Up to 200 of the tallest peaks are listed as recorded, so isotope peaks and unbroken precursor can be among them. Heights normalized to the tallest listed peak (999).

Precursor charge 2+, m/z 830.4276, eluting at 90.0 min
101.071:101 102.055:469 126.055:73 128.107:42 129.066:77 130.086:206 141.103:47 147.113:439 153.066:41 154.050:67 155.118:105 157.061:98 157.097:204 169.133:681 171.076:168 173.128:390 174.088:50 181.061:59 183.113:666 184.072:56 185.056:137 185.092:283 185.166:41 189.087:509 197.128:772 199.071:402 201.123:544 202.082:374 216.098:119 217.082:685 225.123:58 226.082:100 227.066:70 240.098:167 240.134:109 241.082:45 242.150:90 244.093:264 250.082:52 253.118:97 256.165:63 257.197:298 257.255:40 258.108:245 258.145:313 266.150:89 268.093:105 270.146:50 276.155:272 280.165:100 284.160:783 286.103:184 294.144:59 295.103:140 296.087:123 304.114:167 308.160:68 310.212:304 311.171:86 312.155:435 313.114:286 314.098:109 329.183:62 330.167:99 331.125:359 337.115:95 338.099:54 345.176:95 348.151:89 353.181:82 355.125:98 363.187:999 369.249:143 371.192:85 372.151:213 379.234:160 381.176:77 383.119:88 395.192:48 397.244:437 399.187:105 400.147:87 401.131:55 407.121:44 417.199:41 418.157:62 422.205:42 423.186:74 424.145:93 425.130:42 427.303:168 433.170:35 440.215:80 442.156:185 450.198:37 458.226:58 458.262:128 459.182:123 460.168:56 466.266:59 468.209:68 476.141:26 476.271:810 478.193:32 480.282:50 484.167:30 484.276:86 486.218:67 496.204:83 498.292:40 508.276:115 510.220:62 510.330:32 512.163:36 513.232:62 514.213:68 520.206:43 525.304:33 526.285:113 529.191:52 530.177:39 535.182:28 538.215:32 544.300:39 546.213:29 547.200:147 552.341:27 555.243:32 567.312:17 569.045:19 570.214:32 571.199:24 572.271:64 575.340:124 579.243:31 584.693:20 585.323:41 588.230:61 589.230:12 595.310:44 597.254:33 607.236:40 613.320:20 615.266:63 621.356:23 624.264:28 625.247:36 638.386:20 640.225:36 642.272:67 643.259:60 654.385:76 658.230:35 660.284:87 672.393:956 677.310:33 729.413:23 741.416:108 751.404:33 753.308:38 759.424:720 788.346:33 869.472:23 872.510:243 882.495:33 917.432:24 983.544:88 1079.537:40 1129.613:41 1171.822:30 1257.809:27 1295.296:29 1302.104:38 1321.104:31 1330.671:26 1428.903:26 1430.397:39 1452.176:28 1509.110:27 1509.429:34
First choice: LSESNEQISPVLSEK (0.99)
Modifications: none; Formula: C70H118N18O28; Theoretical neutral mass: 1658.8363 Da; Matched intensity: 51%; Bond coverage: 13 of 14; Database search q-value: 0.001; Precursor neutral mass: 1658.841 Da; Order taken from the database: L1-S2
Fragment matches:
mz,ion
147.113,y(1)
276.155,y(2)
363.187,y(3)
476.271,y(4)
575.340,y(5)
672.393,y(6)
759.424,y(7)
872.510,y(8)
1129.613,y(10)
201.123,b(2)
330.167,b(3)
417.199,b(4)
660.284,b(6)
788.346,b(7)
130.086,y(1)-NH3
258.145,y(2)-H2O
345.176,y(3)-H2O
458.262,y(4)-H2O
654.385,y(6)-H2O
741.416,y(7)-H2O
983.544,y(9)-NH3
613.320,y(11)-H2O^2
183.113,b(2)-H2O
312.155,b(3)-H2O
399.187,b(4)-H2O
513.232,b(5)-H2O
514.213,b(5)-NH3
642.272,b(6)-H2O
643.259,b(6)-NH3
173.128,a(2)
266.150,internal SPV-H2O
284.160,internal SPV
286.103,internal SES-H2O
304.114,internal SES
310.212,internal PVL
311.171,internal QIS-H2O
313.114,internal ESN-H2O
329.183,internal QIS
331.125,internal ESN
353.181,internal EQI-H2O
371.192,internal EQI
372.151,internal NEQ
397.244,internal ISPV
418.157,internal SESN
458.226,internal EQIS
459.182,internal SNEQ
460.168,internal ESNE
526.285,internal PVLSE
101.071,imm(Q)
102.055,imm(E)

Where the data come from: Sampled organism(s): Mytilus galloprovincialis. Conditions of this sample: run type: fraction series; material: hemocytes; tmt mix: 5 control and 5 Vibrio splendidus infected pools; fraction: high pH fraction 1. Proteins were digested with trypsin. Measurements were performed with LTQ Orbitrap Elite as the instrument.